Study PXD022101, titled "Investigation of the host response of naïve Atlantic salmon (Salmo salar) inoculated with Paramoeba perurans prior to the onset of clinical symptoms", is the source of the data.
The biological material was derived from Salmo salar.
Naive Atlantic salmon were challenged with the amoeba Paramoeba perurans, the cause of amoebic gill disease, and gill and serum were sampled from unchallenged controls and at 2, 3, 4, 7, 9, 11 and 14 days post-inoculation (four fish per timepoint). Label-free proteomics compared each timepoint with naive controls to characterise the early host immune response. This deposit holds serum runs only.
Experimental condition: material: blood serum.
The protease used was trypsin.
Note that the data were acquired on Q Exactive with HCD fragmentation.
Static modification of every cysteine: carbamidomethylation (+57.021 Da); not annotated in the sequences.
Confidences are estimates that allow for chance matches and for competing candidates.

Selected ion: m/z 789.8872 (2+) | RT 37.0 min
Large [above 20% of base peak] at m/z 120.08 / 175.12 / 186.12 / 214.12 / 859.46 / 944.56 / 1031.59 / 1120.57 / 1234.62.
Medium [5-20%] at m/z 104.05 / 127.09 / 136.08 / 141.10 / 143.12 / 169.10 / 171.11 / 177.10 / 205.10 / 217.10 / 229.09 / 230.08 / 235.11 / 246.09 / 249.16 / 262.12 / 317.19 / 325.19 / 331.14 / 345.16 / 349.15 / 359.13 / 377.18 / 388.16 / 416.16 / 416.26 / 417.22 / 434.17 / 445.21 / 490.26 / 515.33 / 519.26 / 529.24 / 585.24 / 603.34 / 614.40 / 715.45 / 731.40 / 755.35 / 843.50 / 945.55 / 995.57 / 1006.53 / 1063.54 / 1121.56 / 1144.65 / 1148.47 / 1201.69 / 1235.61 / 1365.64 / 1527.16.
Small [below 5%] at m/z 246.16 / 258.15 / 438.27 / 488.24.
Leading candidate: NVMNGGFAGGALISDR
Certainty: 0.99
Also possible: none in contention
Modifications: none; Formula: C66H107N21O22S; Precursor error: -1.4 ppm; Share of listed intensity explained: 51%; Cleavages seen: 10 of 15; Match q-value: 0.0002; Observed mass: 1577.760 Da; Order not fixed by the main ion series: N1-V2, A8-G9, G10-A11, S14-D15
Ions assigned: 104.05 imm(M), 120.08 imm(F), 175.12 y1, 177.10 internal GF-CO, 186.12 a2, 205.10 internal GF, 214.12 b2, 229.09 internal NGG, 246.09 internal MN, 262.12 internal GGF, 345.16 b3, 377.18 y3, 490.26 y4, 603.34 y5, 731.40 y7, 859.46 y9, 1006.53 y10, 1120.57 y12, 1234.62 y13, 1365.64 y14